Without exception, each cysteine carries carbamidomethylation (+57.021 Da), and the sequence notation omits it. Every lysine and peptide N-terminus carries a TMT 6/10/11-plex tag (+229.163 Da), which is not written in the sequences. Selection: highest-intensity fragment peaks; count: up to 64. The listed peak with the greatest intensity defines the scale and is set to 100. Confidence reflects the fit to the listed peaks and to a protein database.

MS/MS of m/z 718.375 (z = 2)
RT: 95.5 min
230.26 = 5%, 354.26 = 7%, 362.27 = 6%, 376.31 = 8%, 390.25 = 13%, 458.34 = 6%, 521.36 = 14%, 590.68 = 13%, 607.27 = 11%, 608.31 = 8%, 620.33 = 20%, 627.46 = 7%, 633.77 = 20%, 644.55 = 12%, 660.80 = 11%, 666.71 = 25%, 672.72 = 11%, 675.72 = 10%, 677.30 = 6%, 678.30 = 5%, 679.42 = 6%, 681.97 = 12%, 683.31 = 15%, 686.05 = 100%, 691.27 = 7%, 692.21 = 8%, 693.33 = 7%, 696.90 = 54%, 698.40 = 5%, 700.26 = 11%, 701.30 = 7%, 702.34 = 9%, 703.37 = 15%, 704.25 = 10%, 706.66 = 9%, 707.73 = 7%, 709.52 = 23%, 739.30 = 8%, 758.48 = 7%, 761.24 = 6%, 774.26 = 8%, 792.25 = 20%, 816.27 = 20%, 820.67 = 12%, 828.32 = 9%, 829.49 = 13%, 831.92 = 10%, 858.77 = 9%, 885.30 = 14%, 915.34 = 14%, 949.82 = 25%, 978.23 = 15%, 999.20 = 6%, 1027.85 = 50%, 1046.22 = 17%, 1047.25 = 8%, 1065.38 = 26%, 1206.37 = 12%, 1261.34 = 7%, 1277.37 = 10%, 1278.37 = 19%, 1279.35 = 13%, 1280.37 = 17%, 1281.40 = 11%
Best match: CMVTAWSPVR
Posterior probability: 99%
Also possible: -
Chemical formula: C60[13C]4H103N16[15N]O16S2 | Monoisotopic mass: 1434.7315 Da | Explained intensity: 26% | Cleavages seen: 7 of 9 | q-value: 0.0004 | Observed mass: 1434.735 Da | Order not fixed by the main ion series: T4-A5, P8-V9
Fragment ions: 1065.38 = b7, 709.52 = precursor-H2O++, 620.33 = b3, 792.25 = b5, 816.27 = y7, 1046.22 = y9, 703.37 = b4-H2O, 978.23 = b6, 521.36 = b2, 915.34 = y8, 390.25 = b1, 774.26 = b5-H2O, 1047.25 = y9 M+1, 354.26 = y3-NH3, 1261.34 = b9, 362.27 = a1, 698.40 = y6-NH3

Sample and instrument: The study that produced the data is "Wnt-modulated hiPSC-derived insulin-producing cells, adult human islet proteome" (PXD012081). Material from Homo sapiens was analysed. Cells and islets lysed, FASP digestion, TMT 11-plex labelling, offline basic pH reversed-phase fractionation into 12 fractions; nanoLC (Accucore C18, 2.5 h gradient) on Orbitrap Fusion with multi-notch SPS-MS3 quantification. Experimental condition: run type: fraction series; material: hiPSC-derived pancreatic endocrine cells and adult pancreatic islets (mixed in TMT pool); extract: basic pH reversed-phase peptide fraction. Digestion was done with trypsin. Spectra were acquired by CID fragmentation; the instrument was Orbitrap Fusion. Expect fragment mass errors of up to 0.5 m/z.